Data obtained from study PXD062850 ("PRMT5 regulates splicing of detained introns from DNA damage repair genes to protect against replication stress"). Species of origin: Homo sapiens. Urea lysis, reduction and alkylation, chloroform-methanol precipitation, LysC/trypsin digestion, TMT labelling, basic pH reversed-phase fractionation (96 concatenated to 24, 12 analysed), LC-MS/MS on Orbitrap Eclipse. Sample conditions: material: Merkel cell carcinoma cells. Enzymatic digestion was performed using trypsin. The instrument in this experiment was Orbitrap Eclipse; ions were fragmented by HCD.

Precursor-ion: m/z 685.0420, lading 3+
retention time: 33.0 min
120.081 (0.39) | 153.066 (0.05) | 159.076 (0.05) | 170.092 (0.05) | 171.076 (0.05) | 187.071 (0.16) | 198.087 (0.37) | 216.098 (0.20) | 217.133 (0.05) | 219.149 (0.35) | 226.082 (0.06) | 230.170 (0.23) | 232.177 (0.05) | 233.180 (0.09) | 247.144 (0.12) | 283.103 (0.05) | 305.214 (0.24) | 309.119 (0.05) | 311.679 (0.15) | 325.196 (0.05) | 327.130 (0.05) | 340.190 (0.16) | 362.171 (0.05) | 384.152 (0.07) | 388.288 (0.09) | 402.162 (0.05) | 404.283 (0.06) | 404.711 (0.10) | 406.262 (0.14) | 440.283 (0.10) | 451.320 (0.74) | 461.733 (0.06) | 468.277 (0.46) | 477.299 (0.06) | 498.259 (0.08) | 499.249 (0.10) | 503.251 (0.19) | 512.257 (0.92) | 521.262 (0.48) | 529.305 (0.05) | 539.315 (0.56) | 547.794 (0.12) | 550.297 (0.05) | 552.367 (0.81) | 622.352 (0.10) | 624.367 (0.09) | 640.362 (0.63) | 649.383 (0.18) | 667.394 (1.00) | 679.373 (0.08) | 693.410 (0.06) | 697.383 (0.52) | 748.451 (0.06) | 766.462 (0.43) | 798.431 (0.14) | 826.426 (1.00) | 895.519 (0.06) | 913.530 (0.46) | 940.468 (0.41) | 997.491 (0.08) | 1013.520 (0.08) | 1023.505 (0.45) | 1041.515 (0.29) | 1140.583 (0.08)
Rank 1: [TMTpro]-YATGENTVFVDTK[TMTpro]
Reliability: 99%
Other candidates: none in contention
Mods: a TMTpro tag on the N-terminus and a TMTpro tag on K13
Chemical formula: C80[13C]14H147N17[15N]4O29
Calculated monoisotopic mass: 2052.1025 Da
Precursor mass error: +0.8 ppm
Share of listed intensity explained: 73%
Observed mass: 2052.104 Da
Stretches of unproven order: none
Annotated peaks: y_3 667.39 | b_5 826.43 | y_2 552.37 | y_1 451.32 | b_3 640.36 | b_2 539.32 | b_4 697.38 | y_5 913.53 | b_1 468.28 | b_7-H2O 1023.51 | y_4 766.46 | b_6 940.47 | Imm-F 120.08 | internal NT-H2O 198.09 | internal VF-CO 219.15 | b_7 1041.52 | cleaved tag 305.21 | internal NT 216.10 | y_3-H2O 649.38 | internal GE 187.07 | a_5 798.43 | internal VF 247.14 | b_3-H2O 622.35 | a_1 440.28 | a_7 1013.52 | b_8 1140.58 | y_5-H2O 895.52 | y_4-H2O 748.45 | internal TG 159.08 | y_3-H2O^2+ 325.20 | internal FVD 362.17 | internal TGEN 402.16